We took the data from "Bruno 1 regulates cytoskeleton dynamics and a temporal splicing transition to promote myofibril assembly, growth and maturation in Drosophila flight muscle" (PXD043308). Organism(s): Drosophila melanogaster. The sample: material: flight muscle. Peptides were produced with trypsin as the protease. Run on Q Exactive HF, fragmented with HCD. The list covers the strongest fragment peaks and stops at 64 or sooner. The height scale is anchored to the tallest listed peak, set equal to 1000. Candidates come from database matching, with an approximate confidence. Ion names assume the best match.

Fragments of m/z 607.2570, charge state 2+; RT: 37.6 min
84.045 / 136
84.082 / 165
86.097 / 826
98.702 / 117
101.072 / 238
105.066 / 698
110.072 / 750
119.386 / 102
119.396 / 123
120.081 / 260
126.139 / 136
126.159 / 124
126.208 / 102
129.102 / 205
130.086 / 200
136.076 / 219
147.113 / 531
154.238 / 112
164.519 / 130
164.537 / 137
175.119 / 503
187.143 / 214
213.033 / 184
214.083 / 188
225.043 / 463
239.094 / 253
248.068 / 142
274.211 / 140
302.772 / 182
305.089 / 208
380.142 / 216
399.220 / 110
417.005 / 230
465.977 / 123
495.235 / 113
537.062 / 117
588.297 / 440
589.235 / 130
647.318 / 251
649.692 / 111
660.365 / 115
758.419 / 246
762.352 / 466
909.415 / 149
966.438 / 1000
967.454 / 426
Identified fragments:
175.119,y1
647.318,y5
762.352,y6
909.415,y7
966.438,y8
248.068,b2
305.089,b3
380.142,internal DTY
110.072,H immonium
120.081,F immonium
136.076,Y immonium
Proposed sequence: SC[Carbamidomethyl]GFDTYAHR (prob. 99%)
Mods: carbamidomethylation on C2
Chemical formula: C51H72N16O17S
Error: +1.0 ppm
Protein: SD07787p (Mipep, Q8T8Q1)
Protein positions: 276-285
Taxon: Drosophila melanogaster
Neutral mass: 1212.499 Da
Residues whose order the peaks leave open: S1-C2, T6-H9